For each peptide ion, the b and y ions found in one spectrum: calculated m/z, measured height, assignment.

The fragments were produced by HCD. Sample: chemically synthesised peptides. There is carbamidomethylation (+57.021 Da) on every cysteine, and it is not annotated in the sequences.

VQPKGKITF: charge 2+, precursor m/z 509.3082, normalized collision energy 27
	m/z:166.086; ab:20; annotation:y1
	m/z:228.134; ab:490; annotation:b2
	m/z:267.134; ab:70; annotation:y2
	m/z:395.745; ab:350; annotation:y7 2+
	m/z:426.769; ab:20; annotation:b8 2+
	m/z:459.774; ab:30; annotation:y8 2+
	m/z:565.334; ab:50; annotation:y5
	m/z:638.398; ab:10; annotation:b6
	m/z:693.429; ab:20; annotation:y6
	m/z:751.482; ab:40; annotation:b7
	m/z:790.482; ab:999; annotation:y7

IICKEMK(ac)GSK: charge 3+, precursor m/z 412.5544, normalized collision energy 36
	m/z:147.113; ab:300; annotation:y1
	m/z:227.175; ab:50; annotation:b2
	m/z:234.145; ab:250; annotation:y2
	m/z:291.166; ab:589; annotation:y3
	m/z:425.229; ab:180; annotation:y7 2+
	m/z:461.272; ab:609; annotation:y4
	m/z:505.244; ab:470; annotation:y8 2+
	m/z:561.786; ab:40; annotation:y9 2+
	m/z:592.312; ab:549; annotation:y5
	m/z:721.355; ab:999; annotation:y6
	m/z:849.450; ab:500; annotation:y7
	m/z:1009.481; ab:160; annotation:y8

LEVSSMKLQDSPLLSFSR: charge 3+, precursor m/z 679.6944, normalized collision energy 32
	m/z:175.119; ab:140; annotation:y1
	m/z:243.134; ab:999; annotation:b2
	m/z:262.151; ab:40; annotation:y2
	m/z:342.202; ab:80; annotation:b3
	m/z:409.219; ab:90; annotation:y3
	m/z:410.240; ab:140; annotation:y7 2+
	m/z:429.234; ab:20; annotation:b4
	m/z:496.251; ab:390; annotation:y4
	m/z:516.266; ab:10; annotation:b5
	m/z:566.289; ab:20; annotation:b10 2+
	m/z:609.336; ab:340; annotation:y5
	m/z:609.805; ab:10; annotation:b11 2+
	m/z:658.332; ab:20; annotation:b12 2+
	m/z:695.888; ab:160; annotation:y12 2+
	m/z:722.420; ab:130; annotation:y6
	m/z:771.416; ab:20; annotation:b14 2+
	m/z:775.402; ab:30; annotation:b7
	m/z:804.924; ab:80; annotation:y14 2+
	m/z:819.472; ab:410; annotation:y7
	m/z:848.440; ab:280; annotation:y15 2+
	m/z:888.486; ab:50; annotation:b8
	m/z:897.975; ab:380; annotation:y16 2+
	m/z:906.504; ab:310; annotation:y8
	m/z:962.496; ab:80; annotation:y17 2+
	m/z:1016.544; ab:20; annotation:b9
	m/z:1021.531; ab:220; annotation:y9
	m/z:1131.571; ab:50; annotation:b10
	m/z:1149.590; ab:280; annotation:y10
	m/z:1218.604; ab:20; annotation:b11
	m/z:1262.674; ab:270; annotation:y11
	m/z:1390.769; ab:30; annotation:y12

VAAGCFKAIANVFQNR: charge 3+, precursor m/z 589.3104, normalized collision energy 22
	m/z:171.113; ab:281; annotation:b2
	m/z:242.150; ab:70; annotation:b3
	m/z:282.648; ab:70; annotation:y4 2+
	m/z:289.162; ab:42; annotation:y2
	m/z:332.182; ab:42; annotation:y5 2+
	m/z:389.204; ab:70; annotation:y6 2+
	m/z:403.205; ab:42; annotation:b8 2+
	m/z:417.220; ab:113; annotation:y3
	m/z:424.722; ab:56; annotation:y7 2+
	m/z:459.747; ab:42; annotation:b9 2+
	m/z:481.264; ab:56; annotation:y8 2+
	m/z:495.266; ab:70; annotation:b10 2+
	m/z:552.287; ab:197; annotation:b11 2+
	m/z:564.289; ab:661; annotation:y4
	m/z:580.830; ab:28; annotation:y10 2+
	m/z:601.821; ab:225; annotation:b12 2+
	m/z:654.365; ab:70; annotation:y11 2+
	m/z:663.357; ab:113; annotation:y5
	m/z:734.365; ab:84; annotation:b7
	m/z:762.891; ab:281; annotation:y13 2+
	m/z:777.400; ab:169; annotation:y6
	m/z:798.409; ab:999; annotation:y14 2+
	m/z:805.403; ab:113; annotation:b8
	m/z:833.928; ab:310; annotation:y15 2+
	m/z:848.437; ab:155; annotation:y7
	m/z:918.487; ab:56; annotation:b9
	m/z:989.524; ab:56; annotation:b10
	m/z:1103.567; ab:42; annotation:b11
	m/z:1202.635; ab:28; annotation:b12

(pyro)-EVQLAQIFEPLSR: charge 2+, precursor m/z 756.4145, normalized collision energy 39
	m/z:175.119; ab:80; annotation:y1
	m/z:211.108; ab:100; annotation:b2
	m/z:262.151; ab:30; annotation:y2
	m/z:339.166; ab:999; annotation:b3
	m/z:452.250; ab:280; annotation:b4
	m/z:472.288; ab:430; annotation:y4
	m/z:523.287; ab:110; annotation:b5
	m/z:601.330; ab:90; annotation:y5
	m/z:748.399; ab:260; annotation:y6
	m/z:764.430; ab:10; annotation:b7
	m/z:861.483; ab:190; annotation:y7
	m/z:989.541; ab:180; annotation:y8
	m/z:1060.579; ab:170; annotation:y9
	m/z:1173.663; ab:30; annotation:y10

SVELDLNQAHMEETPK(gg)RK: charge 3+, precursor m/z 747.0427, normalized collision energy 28
	m/z:147.113; ab:10; annotation:y1
	m/z:187.108; ab:420; annotation:b2
	m/z:316.150; ab:300; annotation:b3
	m/z:321.706; ab:30; annotation:y4 2+
	m/z:372.230; ab:20; annotation:y5 2+
	m/z:429.234; ab:40; annotation:b4
	m/z:436.751; ab:30; annotation:y6 2+
	m/z:544.261; ab:60; annotation:b5
	m/z:566.793; ab:30; annotation:y8 2+
	m/z:635.322; ab:120; annotation:y9 2+
	m/z:642.405; ab:60; annotation:y4
	m/z:670.841; ab:140; annotation:y10 2+
	m/z:734.870; ab:120; annotation:y11 2+
	m/z:743.452; ab:70; annotation:y5
	m/z:791.891; ab:440; annotation:y12 2+
	m/z:848.433; ab:430; annotation:y13 2+
	m/z:872.495; ab:50; annotation:y6
	m/z:905.947; ab:999; annotation:y14 2+
	m/z:962.489; ab:709; annotation:y15 2+
	m/z:1001.537; ab:90; annotation:y7
	m/z:1027.010; ab:979; annotation:y16 2+
	m/z:1132.578; ab:60; annotation:y8
	m/z:1269.637; ab:80; annotation:y9
	m/z:1340.674; ab:30; annotation:y10

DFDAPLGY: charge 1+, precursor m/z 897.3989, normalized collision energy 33
	m/z:182.081; ab:50; annotation:y1
	m/z:239.103; ab:80; annotation:y2
	m/z:263.103; ab:200; annotation:b2
	m/z:352.187; ab:160; annotation:y3
	m/z:378.130; ab:529; annotation:b3
	m/z:449.167; ab:140; annotation:b4
	m/z:449.239; ab:999; annotation:y4
	m/z:520.277; ab:80; annotation:y5
	m/z:546.219; ab:140; annotation:b5
	m/z:659.304; ab:10; annotation:b6
	m/z:716.325; ab:20; annotation:b7

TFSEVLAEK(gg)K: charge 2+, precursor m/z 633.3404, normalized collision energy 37
	m/z:147.113; ab:120; annotation:y1
	m/z:249.123; ab:559; annotation:b2
	m/z:336.155; ab:150; annotation:b3
	m/z:389.251; ab:999; annotation:y2
	m/z:465.198; ab:80; annotation:b4
	m/z:518.293; ab:380; annotation:y3
	m/z:589.330; ab:799; annotation:y4
	m/z:702.414; ab:749; annotation:y5
	m/z:801.483; ab:390; annotation:y6
	m/z:930.525; ab:150; annotation:y7
	m/z:1017.557; ab:659; annotation:y8

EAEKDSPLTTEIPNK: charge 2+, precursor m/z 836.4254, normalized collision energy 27
	m/z:147.113; ab:33; annotation:y1
	m/z:201.087; ab:33; annotation:b2
	m/z:261.156; ab:49; annotation:y2
	m/z:330.130; ab:33; annotation:b3
	m/z:358.208; ab:999; annotation:y3
	m/z:458.225; ab:33; annotation:b4
	m/z:471.293; ab:147; annotation:y4
	m/z:573.251; ab:131; annotation:b5
	m/z:600.335; ab:33; annotation:y5
	m/z:601.283; ab:16; annotation:b11 2+
	m/z:660.284; ab:131; annotation:b6
	m/z:671.864; ab:180; annotation:y12 2+
	m/z:701.383; ab:98; annotation:y6
	m/z:736.386; ab:115; annotation:y13 2+
	m/z:771.904; ab:82; annotation:y14 2+
	m/z:802.430; ab:82; annotation:y7
	m/z:870.420; ab:49; annotation:b8
	m/z:915.515; ab:16; annotation:y8
	m/z:971.468; ab:49; annotation:b9
	m/z:1012.567; ab:229; annotation:y9
	m/z:1072.516; ab:33; annotation:b10
	m/z:1099.599; ab:180; annotation:y10
	m/z:1201.558; ab:98; annotation:b11
	m/z:1214.626; ab:213; annotation:y11
	m/z:1314.642; ab:360; annotation:b12
	m/z:1342.721; ab:33; annotation:y12

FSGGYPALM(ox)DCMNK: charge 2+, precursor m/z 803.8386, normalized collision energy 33
	m/z:147.113; ab:140; annotation:y1
	m/z:235.108; ab:150; annotation:b2
	m/z:261.156; ab:160; annotation:y2
	m/z:292.129; ab:30; annotation:b3
	m/z:349.151; ab:240; annotation:b4
	m/z:392.196; ab:50; annotation:y3
	m/z:512.214; ab:90; annotation:b5
	m/z:548.235; ab:500; annotation:y9 2+
	m/z:552.227; ab:210; annotation:y4
	m/z:609.267; ab:20; annotation:b6
	m/z:629.767; ab:40; annotation:y10 2+
	m/z:667.254; ab:160; annotation:y5
	m/z:680.304; ab:20; annotation:b7
	m/z:814.289; ab:170; annotation:y6
	m/z:927.373; ab:150; annotation:y7
	m/z:998.410; ab:150; annotation:y8
	m/z:1095.463; ab:999; annotation:y9
	m/z:1258.526; ab:20; annotation:y10
	m/z:1315.548; ab:30; annotation:y11
	m/z:1372.569; ab:50; annotation:y12

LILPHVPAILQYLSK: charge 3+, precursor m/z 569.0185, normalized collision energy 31
	m/z:147.113; ab:70; annotation:y1
	m/z:227.175; ab:619; annotation:b2
	m/z:234.145; ab:250; annotation:y2
	m/z:287.689; ab:90; annotation:b5 2+
	m/z:337.223; ab:20; annotation:b6 2+
	m/z:340.259; ab:40; annotation:b3
	m/z:347.229; ab:110; annotation:y3
	m/z:376.221; ab:40; annotation:y6 2+
	m/z:421.268; ab:30; annotation:b8 2+
	m/z:477.810; ab:10; annotation:b9 2+
	m/z:510.292; ab:270; annotation:y4
	m/z:516.808; ab:250; annotation:y9 2+
	m/z:566.342; ab:20; annotation:y10 2+
	m/z:574.371; ab:150; annotation:b5
	m/z:634.872; ab:160; annotation:y11 2+
	m/z:638.351; ab:240; annotation:y5
	m/z:673.440; ab:200; annotation:b6
	m/z:683.398; ab:230; annotation:y12 2+
	m/z:739.940; ab:160; annotation:y13 2+
	m/z:751.435; ab:340; annotation:y6
	m/z:796.482; ab:30; annotation:y14 2+
	m/z:841.529; ab:200; annotation:b8
	m/z:864.519; ab:130; annotation:y7
	m/z:935.556; ab:90; annotation:y8
	m/z:954.614; ab:110; annotation:b9
	m/z:1032.609; ab:999; annotation:y9
	m/z:1067.698; ab:10; annotation:b10
	m/z:1131.677; ab:110; annotation:y10
	m/z:1268.736; ab:50; annotation:y11
	m/z:1365.789; ab:10; annotation:y12

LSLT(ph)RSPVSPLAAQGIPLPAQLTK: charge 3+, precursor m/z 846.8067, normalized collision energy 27
	m/z:248.160; ab:10; annotation:y2
	m/z:434.269; ab:50; annotation:y8 2+
	m/z:511.258; ab:10; annotation:b9 2+
	m/z:559.784; ab:20; annotation:b10 2+
	m/z:616.326; ab:50; annotation:b11 2+
	m/z:651.844; ab:110; annotation:b12 2+
	m/z:657.393; ab:140; annotation:y6
	m/z:687.363; ab:70; annotation:b13 2+
	m/z:738.355; ab:40; annotation:b6
	m/z:751.392; ab:60; annotation:b14 2+
	m/z:759.456; ab:30; annotation:y15 2+
	m/z:770.477; ab:10; annotation:y7
	m/z:779.903; ab:390; annotation:b15 2+
	m/z:802.972; ab:10; annotation:y16 2+
	m/z:836.445; ab:100; annotation:b16 2+
	m/z:867.530; ab:999; annotation:y8
	m/z:934.476; ab:90; annotation:b8
	m/z:980.614; ab:50; annotation:y9
	m/z:1021.508; ab:70; annotation:b9
	m/z:1037.635; ab:160; annotation:y10
	m/z:1165.694; ab:40; annotation:y11
	m/z:1231.645; ab:40; annotation:b11
	m/z:1236.731; ab:40; annotation:y12
	m/z:1302.682; ab:40; annotation:b12
	m/z:1307.768; ab:20; annotation:y13
	m/z:1373.719; ab:40; annotation:b13
	m/z:1558.799; ab:10; annotation:b15
	m/z:1671.883; ab:10; annotation:b16